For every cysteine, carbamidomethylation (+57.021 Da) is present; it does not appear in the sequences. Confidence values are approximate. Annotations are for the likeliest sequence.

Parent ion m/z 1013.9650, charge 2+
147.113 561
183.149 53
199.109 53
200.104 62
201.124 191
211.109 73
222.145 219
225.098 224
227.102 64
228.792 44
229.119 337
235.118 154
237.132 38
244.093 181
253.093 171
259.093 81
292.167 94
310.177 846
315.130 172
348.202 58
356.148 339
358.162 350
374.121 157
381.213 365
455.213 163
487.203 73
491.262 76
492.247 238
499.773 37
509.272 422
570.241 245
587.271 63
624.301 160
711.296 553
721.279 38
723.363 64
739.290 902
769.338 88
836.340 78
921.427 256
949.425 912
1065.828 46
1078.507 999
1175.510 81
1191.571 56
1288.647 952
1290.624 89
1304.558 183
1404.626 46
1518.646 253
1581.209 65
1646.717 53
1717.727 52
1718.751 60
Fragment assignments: y(1) 147.113, y(2) 310.177, y(3) 381.213, y(4) 509.272, y(5) 624.301, y(6) 723.363, y(9) 1078.507, y(10) 1191.571, y(11) 1288.647, b(2) 229.119, b(3) 358.162, b(4) 487.203, b(6) 739.290, b(7) 836.340, b(8) 949.425, b(10) 1175.510, b(11) 1304.558, b(13) 1518.646, b(14) 1646.717, b(15) 1717.727, y(2)-H2O 292.167, y(4)-H2O 491.262, y(4)-NH3 492.247, b(2)-H2O 211.109, b(6)-H2O 721.279, a(2) 201.124, a(6) 711.296, a(8) 921.427, internal PE-CO 199.109, internal QA 200.104, internal DH-CO 225.098, internal PE 227.102, internal HP 235.118, internal DQ 244.093, internal DH 253.093, internal EE 259.093, internal DQA 315.130, internal HPI 348.202, internal EED 374.121, internal PEEV 455.213, internal PEEVD 570.241
Best hit: (fo)-TVEEDHPIPEEVDQAYK
Est. probability: 0.85
PTMs: formylation on the N-terminus
Explained intensity: 90%
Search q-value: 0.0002
Neutral mass: 2025.915 Da
Order not fixed by the main ion series: T1-V2, D5-H6, P9-E10

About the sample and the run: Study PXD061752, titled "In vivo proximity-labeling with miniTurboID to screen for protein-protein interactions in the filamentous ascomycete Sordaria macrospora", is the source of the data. The sample originates from Sordaria macrospora. Sample details: material: mycelium, biotin affinity-enriched proteins; medium: Biomalt maize medium. For digestion, trypsin was used. Tandem mass spectra were obtained on Q Exactive HF. Note that fragments of known charge are reported as if singly charged.